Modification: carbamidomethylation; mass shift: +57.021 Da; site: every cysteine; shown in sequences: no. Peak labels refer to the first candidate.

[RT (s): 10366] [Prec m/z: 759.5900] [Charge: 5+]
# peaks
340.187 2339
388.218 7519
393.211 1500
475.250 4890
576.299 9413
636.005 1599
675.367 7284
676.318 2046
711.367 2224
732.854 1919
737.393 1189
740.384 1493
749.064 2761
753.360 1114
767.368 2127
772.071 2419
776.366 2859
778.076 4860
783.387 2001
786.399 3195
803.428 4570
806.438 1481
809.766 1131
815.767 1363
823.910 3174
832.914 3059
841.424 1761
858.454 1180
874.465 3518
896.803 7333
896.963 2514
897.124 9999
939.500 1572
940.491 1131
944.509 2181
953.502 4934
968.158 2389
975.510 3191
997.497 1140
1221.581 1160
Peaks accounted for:
ion	m/z
y4	388.22
y5 +S	475.25
y6 +T	576.30
y7 +V	675.37
y8 +Q	803.43
y9 +A	874.47
y10 +T	975.51
y12 +DM	1221.58
b10	939.50
b13++ +HCD	676.32
b14++ +L	732.85
b15++ +S	776.37
b16++ +L	832.91
b17++ +K	896.96
b18++ +I	953.50
b18+++	636.01
b20+++ +PE	711.37
b21+++ +I	749.06
b22+++ +S	778.08
b23+++ +I	815.77
b24+++ +Q	858.45
b25+++ +D	896.80
b26+++ +M	940.49
y8-NH3	786.40
y8-H2O++	393.21
b15-H2O++	767.37
b16-H2O++	823.91
b18-H2O++	944.51
IPE internal	340.19
Rank 1: RAPSVANVGSHCDLSLKIPEISIQDMTAQVTSPSGK
Certainty: 99%
Other contenders: n/a
Mods: only the fixed ones | Chemical formula: C160H269N47O55S2 | Calculated mass: 3792.9139 Da | Precursor error: -0.1 ppm | Share of listed intensity explained: 79% | Cleavages seen: 20 of 35 | Protein: Filamin-A (FLNA, P21333) | Location: 2149-2184 | Protein's organism: Homo sapiens | Observed mass: 3792.914 Da

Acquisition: Sample origin: Homo sapiens. The sample: material: saphenous vein tissue; clinical group: normal saphenous vein; extract: 4 M guanidine hydrochloride extract. Proteins were subjected to digestion with trypsin. The experiment used HCD for fragmentation.